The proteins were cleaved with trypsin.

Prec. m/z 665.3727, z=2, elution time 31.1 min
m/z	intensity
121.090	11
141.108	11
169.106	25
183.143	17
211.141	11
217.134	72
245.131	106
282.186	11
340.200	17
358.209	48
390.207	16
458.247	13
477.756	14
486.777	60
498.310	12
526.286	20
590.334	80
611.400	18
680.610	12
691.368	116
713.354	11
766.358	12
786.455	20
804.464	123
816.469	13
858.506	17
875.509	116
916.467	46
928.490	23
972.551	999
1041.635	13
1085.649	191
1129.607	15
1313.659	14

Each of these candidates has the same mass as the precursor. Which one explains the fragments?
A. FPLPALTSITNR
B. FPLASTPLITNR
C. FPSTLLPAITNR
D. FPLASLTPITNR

Answer: A (FPLPALTSITNR). Matched b and y ion counts: 10 for A, 6 for B, 3 for C and 6 for D.

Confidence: near certain, 99%
Identified fragments: 217.13 is a2, 245.13 is b2, 340.20 is b3-H2O, 358.21 is b3, 390.21 is y3, 486.78 is y9^2, 590.33 is y5, 691.37 is y6, 786.46 is y7-H2O, 804.46 is y7, 875.51 is y8, 972.55 is y9, 1085.65 is y10